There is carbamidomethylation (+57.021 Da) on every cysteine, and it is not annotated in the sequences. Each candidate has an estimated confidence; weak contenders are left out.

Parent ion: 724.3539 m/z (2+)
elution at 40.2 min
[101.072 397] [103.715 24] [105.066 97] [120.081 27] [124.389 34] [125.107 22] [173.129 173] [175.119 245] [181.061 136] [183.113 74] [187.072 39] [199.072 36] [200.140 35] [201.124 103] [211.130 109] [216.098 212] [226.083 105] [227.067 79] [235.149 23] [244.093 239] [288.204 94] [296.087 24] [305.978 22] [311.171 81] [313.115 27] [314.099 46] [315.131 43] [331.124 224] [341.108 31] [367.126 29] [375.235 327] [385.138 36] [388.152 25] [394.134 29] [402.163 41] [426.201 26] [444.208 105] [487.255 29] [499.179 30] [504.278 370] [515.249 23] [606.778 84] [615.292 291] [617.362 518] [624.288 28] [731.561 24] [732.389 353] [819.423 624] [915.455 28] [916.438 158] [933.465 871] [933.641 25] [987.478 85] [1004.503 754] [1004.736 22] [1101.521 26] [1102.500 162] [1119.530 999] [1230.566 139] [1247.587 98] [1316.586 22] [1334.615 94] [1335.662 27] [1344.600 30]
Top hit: LSQDANSDIESIR
Confidence: 0.99
Elemental formula: C58H98N18O25
Monoisotopic mass: 1446.6951 Da
Bonds covered: 12 of 12
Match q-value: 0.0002
Source protein: DUF6398 domain-containing protein (CD630_22580, Q185D3)
Observed mass: 1446.693 Da
Peak identities:
y10: 1119.530
y8: 933.465
y9: 1004.503
y7: 819.423
y5: 617.362
imm Q: 101.072
y4: 504.278
y6: 732.389
y3: 375.235
y11-H2O 2+: 615.292
y1: 175.119
int QD: 244.093
int SQD: 331.124
int SQ: 216.098
a2: 173.129
y10-NH3: 1102.500
y8-NH3: 916.438
y11-NH3: 1230.566
b4: 444.208
b2: 201.124
y11: 1247.587
y12: 1334.615
y2: 288.204
y9-NH3: 987.478
b3-H2O: 311.171
b2-H2O: 183.113
int QDA: 315.131
int SQDA: 402.163
int DA: 187.072
y4-NH3: 487.255
y8-H2O: 915.455
int SQD-H2O: 313.115
y10-H2O: 1101.521
b4-H2O: 426.201
b5: 515.249

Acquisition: Sample from Clostridioides difficile 630. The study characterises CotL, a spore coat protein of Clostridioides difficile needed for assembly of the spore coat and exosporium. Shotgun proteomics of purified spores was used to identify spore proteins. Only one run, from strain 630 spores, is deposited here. Conditions of this sample: strain: 630; material: spores; extract: total spore proteins, urea 8 M. Digestion was done with trypsin. Instrument: Q Exactive HF (fragmentation by HCD).